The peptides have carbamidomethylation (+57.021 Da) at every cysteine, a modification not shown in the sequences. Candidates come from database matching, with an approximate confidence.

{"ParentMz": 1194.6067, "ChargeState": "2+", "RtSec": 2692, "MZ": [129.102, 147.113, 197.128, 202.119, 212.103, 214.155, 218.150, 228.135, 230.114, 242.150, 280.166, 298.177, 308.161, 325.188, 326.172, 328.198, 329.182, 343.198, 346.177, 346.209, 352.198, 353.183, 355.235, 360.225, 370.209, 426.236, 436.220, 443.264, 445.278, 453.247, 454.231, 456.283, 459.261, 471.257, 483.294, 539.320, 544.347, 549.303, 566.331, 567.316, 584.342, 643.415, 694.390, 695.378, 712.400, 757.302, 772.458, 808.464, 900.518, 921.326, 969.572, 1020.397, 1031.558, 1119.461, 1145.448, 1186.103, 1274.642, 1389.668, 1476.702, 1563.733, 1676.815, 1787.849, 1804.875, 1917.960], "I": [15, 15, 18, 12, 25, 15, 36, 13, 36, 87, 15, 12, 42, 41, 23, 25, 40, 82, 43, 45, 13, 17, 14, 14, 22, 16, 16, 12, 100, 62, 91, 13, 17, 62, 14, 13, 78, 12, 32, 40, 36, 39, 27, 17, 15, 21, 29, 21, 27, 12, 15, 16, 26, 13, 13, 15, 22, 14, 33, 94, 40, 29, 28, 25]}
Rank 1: QTLQIQLSSDNEMQEVVVQAK, near certain, 99%
Mods: none
Chemical formula: C100H170N28O37S
Calculated mass: 2387.2002 Da
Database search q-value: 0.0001
Residues whose order the peaks leave open: Q1-T2, N11-E12
Interpreted peaks: 129.102 [y(1)-H2O], 147.113 [y(1)], 202.119 [a(2)], 212.103 [b(2)-H2O], 214.155 [internal LQ-CO], 218.150 [y(2)], 228.135 [internal VQ], 230.114 [b(2)], 242.150 [internal LQ], 325.188 [b(3)-H2O], 326.172 [b(3)-NH3], 328.198 [y(3)-H2O], 329.182 [y(3)-NH3], 343.198 [b(3)], 346.209 [y(3)], 355.235 [internal LQI], 370.209 [internal QIQ], 443.264 [a(4)], 445.278 [y(4)], 453.247 [b(4)-H2O], 454.231 [b(4)-NH3], 456.283 [internal TLQI], 471.257 [b(4)], 483.294 [internal LQIQ], 544.347 [y(5)], 566.331 [b(5)-H2O], 567.316 [b(5)-NH3], 584.342 [b(5)], 643.415 [y(6)], 694.390 [b(6)-H2O], 695.378 [b(6)-NH3], 712.400 [b(6)], 772.458 [y(7)], 808.464 [b(7)-NH3], 900.518 [y(8)], 1031.558 [y(9)], 1186.103 [parent-NH3++], 1274.642 [y(11)], 1389.668 [y(12)], 1476.702 [y(13)], 1563.733 [y(14)], 1676.815 [y(15)], 1787.849 [y(16)-NH3], 1804.875 [y(16)], 1917.960 [y(17)]

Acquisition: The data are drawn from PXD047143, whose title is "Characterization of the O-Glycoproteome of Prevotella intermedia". Taxonomy: Prevotella intermedia ATCC 25611 = DSM 20706. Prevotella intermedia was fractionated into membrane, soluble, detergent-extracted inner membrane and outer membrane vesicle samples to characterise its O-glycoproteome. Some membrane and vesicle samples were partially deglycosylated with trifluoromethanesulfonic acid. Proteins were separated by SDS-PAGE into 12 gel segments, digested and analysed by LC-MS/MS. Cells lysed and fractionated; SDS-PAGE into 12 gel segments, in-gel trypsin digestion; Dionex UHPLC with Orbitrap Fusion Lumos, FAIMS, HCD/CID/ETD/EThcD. Conditions of this sample: strain: ATCC 25611. Protein digestion was performed with trypsin. Spectra were acquired on Orbitrap Fusion Lumos.